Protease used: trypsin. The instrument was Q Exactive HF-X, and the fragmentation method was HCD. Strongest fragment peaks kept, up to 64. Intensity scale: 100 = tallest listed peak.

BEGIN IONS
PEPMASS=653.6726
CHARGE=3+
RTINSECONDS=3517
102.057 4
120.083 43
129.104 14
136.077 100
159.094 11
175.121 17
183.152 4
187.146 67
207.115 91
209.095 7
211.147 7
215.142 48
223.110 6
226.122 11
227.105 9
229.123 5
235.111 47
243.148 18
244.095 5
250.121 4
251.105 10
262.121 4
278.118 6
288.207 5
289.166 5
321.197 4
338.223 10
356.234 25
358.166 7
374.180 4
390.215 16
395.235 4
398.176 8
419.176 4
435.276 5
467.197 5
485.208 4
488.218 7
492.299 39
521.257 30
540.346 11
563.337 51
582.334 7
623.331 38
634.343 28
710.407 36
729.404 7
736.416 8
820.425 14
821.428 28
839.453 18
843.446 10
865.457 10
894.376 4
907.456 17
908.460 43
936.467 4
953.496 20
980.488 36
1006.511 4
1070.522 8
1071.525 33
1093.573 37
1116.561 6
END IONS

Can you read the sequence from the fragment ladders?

The neutral mass calculated from the precursor m/z 653.6726 and charge 3+ is 1957.996 Da.

y series from the C-terminal end, starting value H2O + H+ (19.018):
y1 175.121: +156.103 = R
y2 288.207: +113.086 = L/I
y3 435.276: +147.069 = F
y4 492.299: +57.023 = G
y5 563.337: +71.038 = A
y6 710.407: +147.070 = F
y7 839.453: +129.046 = E
y8 953.496: +114.043 = N
y9 1116.561: +163.065 = Y
Remaining mass between the last y ion and MH+: 842.44 = a gap that this step does not resolve

b series, N-terminal residue first, counted from a proton (1.007):
b2 243.148: +242.141 = a gap, perhaps E + L/I, or K + N
b3 356.234: +113.086 = L/I
b5 582.334: +226.100 = a gap, perhaps E + P
b6 729.404: +147.070 = F
b7 843.446: +114.042 = N
b8 1006.511: +163.065 = Y

These singly charged ions give only part of the sequence: <242.141>L<226.100>FNYNEFAGFLR. L stands for leucine or isoleucine, which have the same mass.

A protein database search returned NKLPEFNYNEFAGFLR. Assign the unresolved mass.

The gap of 242.141 is NK, calculated 242.138.
The gap of 226.100 is PE, calculated 226.095.
Its calculated mass is 1957.969 Da, and the precursor gives 1957.996.

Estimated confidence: very strong, 99%
Peak identities: 102.06: Imm-E | 120.08: Imm-F | 136.08: Imm-Y | 175.12: y1 | 226.12: b2-NH3 | 243.15: b2 | 288.21: y2 | 338.22: b3-H2O | 356.23: b3 | 435.28: y3 | 488.22: internal-PEFN | 492.30: y4 | 563.34: y5 | 582.33: b5 | 710.41: y6 | 729.40: b6 | 839.45: y7 | 843.45: b7 | 936.47: y8-NH3 | 953.50: y8 | 1006.51: b8 | 1116.56: y9
Another precursor seems to contribute: SFYSWLMTNR (2+, m/z 652.82): 235.11: b2 | 289.17: y2 | 390.22: y3 | 398.18: b3 | 485.21: b4 | 521.26: y4 | 634.34: y5 | 820.43: y6 | 907.46: y7 | 1070.52: y8